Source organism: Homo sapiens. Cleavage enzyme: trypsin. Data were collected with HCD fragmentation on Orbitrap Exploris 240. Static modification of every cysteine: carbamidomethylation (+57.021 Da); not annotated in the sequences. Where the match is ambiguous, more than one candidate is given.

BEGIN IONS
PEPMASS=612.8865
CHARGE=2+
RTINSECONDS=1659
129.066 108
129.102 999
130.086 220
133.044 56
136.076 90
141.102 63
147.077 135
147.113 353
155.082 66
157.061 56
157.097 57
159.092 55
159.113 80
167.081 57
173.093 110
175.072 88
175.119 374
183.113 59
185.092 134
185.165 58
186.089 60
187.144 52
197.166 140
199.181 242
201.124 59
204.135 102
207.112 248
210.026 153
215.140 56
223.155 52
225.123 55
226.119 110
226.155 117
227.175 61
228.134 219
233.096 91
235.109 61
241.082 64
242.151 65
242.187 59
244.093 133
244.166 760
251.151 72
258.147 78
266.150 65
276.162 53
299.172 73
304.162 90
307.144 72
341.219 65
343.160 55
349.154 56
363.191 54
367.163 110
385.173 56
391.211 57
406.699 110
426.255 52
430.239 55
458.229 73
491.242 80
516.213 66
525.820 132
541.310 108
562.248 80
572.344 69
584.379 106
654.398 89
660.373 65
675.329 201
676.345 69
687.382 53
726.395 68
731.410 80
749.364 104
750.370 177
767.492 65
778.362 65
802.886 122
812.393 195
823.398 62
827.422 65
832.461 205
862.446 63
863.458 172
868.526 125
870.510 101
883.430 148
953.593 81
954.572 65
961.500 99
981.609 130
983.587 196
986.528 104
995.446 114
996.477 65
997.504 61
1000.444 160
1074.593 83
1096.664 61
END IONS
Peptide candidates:
  KLLNAINTLPK [99%]
Calculated monoisotopic mass: 1223.7602 Da
Precursor error: -1.4 ppm
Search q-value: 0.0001
Protein: E3 ubiquitin-protein ligase DZIP3 (DZIP3, Q86Y13)
Position in protein: 56-66
What each peak is: 129.102 (y1-H2O), 244.166 (y2), 147.113 (y1), 130.086 (y1-NH3), 983.587 (y9), 981.609 (b9), 868.526 (b8), 226.155 (y2-H2O), 870.510 (y8), 572.344 (y5), 1096.664 (y10), 242.187 (b2), 426.255 (b8-NH3^2+)